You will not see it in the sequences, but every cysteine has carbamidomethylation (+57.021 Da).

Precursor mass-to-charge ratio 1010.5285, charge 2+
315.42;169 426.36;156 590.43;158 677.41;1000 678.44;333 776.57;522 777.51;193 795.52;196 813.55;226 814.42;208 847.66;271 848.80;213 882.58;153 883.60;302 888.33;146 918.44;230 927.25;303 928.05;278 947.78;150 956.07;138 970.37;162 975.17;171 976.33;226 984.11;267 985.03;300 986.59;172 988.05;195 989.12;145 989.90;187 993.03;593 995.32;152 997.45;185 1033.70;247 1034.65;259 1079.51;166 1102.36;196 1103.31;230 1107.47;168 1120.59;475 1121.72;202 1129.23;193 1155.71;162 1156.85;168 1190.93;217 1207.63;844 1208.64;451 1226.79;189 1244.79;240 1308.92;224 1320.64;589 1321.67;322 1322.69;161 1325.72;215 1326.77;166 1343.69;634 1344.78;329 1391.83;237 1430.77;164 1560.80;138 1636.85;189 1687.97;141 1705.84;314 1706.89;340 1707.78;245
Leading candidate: AIAQSGTALSSWAVSFQPAK [secure, 99%]
Mods: none | Mass error: -0.0 ppm | Matched intensity: 61% | Bonds covered: 13 of 19 | Source protein: Neuroligin-1 (Nlgn1, Q99K10) | Position in protein: 312-331 | Protein's organism: Mus musculus | Neutral mass: 2019.042 Da | Order not shown by the fragments: A3-Q4, S5-T7, F16-Q17, P18-K20
Marked peaks: 315.42 = y3, 590.43 = y5, 677.41 = y6, 776.57 = y7, 847.66 = y8, 1033.70 = y9, 1120.59 = y10, 1207.63 = y11, 1320.64 = y12, 1391.83 = y13, 1636.85 = y16, 918.44 = y18++, 975.17 = y19++, 813.55 = b9, 1244.79 = b13, 1343.69 = b14, 1430.77 = b15, 1705.84 = b17, 426.36 = y4-NH3, 795.52 = b9-H2O, 882.58 = b10-H2O, 1155.71 = b12-H2O, 1226.79 = b13-H2O, 1325.72 = b14-H2O, 1560.80 = b16-NH3, 1687.97 = b17-H2O, 678.44 = y6 isotope, 777.51 = y7 isotope, 1121.72 = y10 isotope, 1208.64 = y11 isotope, 1321.67 = y12 isotope, 1326.77 = b14-H2O isotope, 1344.78 = b14 isotope, 1706.89 = b17 isotope

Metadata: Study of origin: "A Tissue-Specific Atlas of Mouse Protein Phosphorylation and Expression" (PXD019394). The sample material stems from Mus musculus. Experimental condition: run type: fraction series; material: brain; extract: whole proteome, in-gel tryptic digest; fraction: 5. Enzyme: trypsin. How were the spectra acquired? On LTQ Orbitrap, using CID. MS2 resolution: low (0.5 m/z tolerance).